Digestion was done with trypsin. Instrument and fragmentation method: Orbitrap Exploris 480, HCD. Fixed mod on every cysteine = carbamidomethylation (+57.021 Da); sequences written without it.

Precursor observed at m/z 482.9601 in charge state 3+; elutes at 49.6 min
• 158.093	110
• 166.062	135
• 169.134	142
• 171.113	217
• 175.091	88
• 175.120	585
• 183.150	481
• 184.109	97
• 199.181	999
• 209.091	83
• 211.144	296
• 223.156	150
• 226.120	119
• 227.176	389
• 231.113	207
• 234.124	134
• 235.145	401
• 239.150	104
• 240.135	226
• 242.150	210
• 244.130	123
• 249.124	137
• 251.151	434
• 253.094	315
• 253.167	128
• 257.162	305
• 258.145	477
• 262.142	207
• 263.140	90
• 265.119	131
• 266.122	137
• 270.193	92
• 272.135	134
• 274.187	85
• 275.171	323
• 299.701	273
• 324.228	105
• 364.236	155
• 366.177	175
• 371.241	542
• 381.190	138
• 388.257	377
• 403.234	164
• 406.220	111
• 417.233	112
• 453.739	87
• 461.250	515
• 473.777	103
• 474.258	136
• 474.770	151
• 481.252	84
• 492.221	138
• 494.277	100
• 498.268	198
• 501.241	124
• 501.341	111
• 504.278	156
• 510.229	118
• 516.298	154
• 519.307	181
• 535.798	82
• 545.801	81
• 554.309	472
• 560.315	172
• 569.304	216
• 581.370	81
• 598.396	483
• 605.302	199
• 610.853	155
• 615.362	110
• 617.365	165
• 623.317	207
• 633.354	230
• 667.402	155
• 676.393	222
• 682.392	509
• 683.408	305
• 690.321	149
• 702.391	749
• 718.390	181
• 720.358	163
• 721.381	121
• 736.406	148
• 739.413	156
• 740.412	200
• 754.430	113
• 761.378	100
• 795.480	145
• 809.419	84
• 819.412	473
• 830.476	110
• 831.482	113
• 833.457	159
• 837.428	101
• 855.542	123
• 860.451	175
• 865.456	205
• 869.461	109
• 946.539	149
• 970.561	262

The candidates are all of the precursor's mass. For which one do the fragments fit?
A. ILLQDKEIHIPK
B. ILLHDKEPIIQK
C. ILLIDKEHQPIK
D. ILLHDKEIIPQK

It's B: ILLHDKEPIIQK. b and y ions with a match: 4 for A, 13 for B, 4 for C and 9 for D.

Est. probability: 0.99
Matched peaks: y2 at 275.171, y3 at 388.257, y4 at 501.341, y5 at 598.396, y5++ at 299.701, y7 at 855.542, y8 at 970.561, y9++ at 554.309, y10++ at 610.853, y11++ at 667.402, b2 at 227.176, b8 at 946.539, b8++ at 473.777, y2-H2O at 257.162, y2-NH3 at 258.145, y5-NH3 at 581.370, y9-NH3++ at 545.801, b7-H2O at 831.482, a2 at 199.181, internal PII at 324.228, internal LLH at 364.236, internal LHD at 366.177, internal HDK at 381.190, internal LHDK at 494.277, internal HDKE at 510.229